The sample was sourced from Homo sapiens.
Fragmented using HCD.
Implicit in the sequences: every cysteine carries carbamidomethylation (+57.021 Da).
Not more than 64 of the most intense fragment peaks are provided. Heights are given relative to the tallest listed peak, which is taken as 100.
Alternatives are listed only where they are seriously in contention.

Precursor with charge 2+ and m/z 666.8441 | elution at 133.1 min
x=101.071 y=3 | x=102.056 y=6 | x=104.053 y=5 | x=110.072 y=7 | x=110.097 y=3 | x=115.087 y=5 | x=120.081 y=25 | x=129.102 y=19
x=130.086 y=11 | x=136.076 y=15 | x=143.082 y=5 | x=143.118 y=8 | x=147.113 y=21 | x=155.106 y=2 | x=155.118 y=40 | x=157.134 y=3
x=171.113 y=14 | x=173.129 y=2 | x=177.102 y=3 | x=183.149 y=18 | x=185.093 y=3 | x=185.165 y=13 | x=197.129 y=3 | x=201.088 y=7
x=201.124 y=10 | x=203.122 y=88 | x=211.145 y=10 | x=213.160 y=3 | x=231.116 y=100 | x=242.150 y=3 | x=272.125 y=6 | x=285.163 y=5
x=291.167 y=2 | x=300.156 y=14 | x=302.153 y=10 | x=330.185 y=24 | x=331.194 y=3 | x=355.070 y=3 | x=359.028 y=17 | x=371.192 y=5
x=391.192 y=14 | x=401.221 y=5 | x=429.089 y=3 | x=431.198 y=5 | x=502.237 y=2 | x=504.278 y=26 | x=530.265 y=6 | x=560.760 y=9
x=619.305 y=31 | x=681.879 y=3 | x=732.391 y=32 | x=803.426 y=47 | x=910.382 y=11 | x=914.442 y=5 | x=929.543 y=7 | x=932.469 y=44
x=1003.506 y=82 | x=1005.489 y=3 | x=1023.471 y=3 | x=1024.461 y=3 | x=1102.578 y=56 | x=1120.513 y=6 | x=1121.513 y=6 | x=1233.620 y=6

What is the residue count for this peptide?
12 amino acid residues.

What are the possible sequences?
#1 VMVAEALDISRE - 0.99

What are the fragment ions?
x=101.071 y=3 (?) | x=102.056 y=6 (imm(E)) | x=104.053 y=5 (imm(M)) | x=110.072 y=7 (?) | x=110.097 y=3 (?) | x=115.087 y=5 (?) | x=120.081 y=25 (?) | x=129.102 y=19 (?)
x=130.086 y=11 (?) | x=136.076 y=15 (?) | x=143.082 y=5 (?) | x=143.118 y=8 (VA-CO internal) | x=147.113 y=21 (?) | x=155.106 y=2 (?) | x=155.118 y=40 (?) | x=157.134 y=3 (?)
x=171.113 y=14 (VA internal) | x=173.129 y=2 (IS-CO internal) | x=177.102 y=3 (?) | x=183.149 y=18 (?) | x=185.093 y=3 (?) | x=185.165 y=13 (?) | x=197.129 y=3 (?) | x=201.088 y=7 (AE internal)
x=201.124 y=10 (IS internal) | x=203.122 y=88 (a(2)) | x=211.145 y=10 (?) | x=213.160 y=3 (?) | x=231.116 y=100 (b(2)) | x=242.150 y=3 (?) | x=272.125 y=6 (AEA internal) | x=285.163 y=5 (?)
x=291.167 y=2 (?) | x=300.156 y=14 (VAE internal) | x=302.153 y=10 (MVA internal) | x=330.185 y=24 (b(3)) | x=331.194 y=3 (?) | x=355.070 y=3 (?) | x=359.028 y=17 (?) | x=371.192 y=5 (VAEA internal)
x=391.192 y=14 (y(3)) | x=401.221 y=5 (b(4)) | x=429.089 y=3 (?) | x=431.198 y=5 (MVAE internal) | x=502.237 y=2 (?) | x=504.278 y=26 (y(4)) | x=530.265 y=6 (b(5)) | x=560.760 y=9 (?)
x=619.305 y=31 (y(5)) | x=681.879 y=3 (?) | x=732.391 y=32 (y(6)) | x=803.426 y=47 (y(7)) | x=910.382 y=11 (?) | x=914.442 y=5 (?) | x=929.543 y=7 (?) | x=932.469 y=44 (y(8))
x=1003.506 y=82 (y(9)) | x=1005.489 y=3 (?) | x=1023.471 y=3 (?) | x=1024.461 y=3 (?) | x=1102.578 y=56 (y(10)) | x=1120.513 y=6 (?) | x=1121.513 y=6 (?) | x=1233.620 y=6 (y(11))

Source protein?
Succinate--CoA ligase [GDP-forming] subunit beta, mitochondrial (SUCLG2, Q96I99), residues 140 to 151.

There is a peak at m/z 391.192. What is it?
The peak at m/z 391.192 is y(3): the last 3 residues (SRE), charge 1+.

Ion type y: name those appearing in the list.
y3, y4, y5, y6, y7, y8, y9, y10 and y11.

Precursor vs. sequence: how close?
That is an error of -1.4 ppm, since the calculated m/z is 666.8450.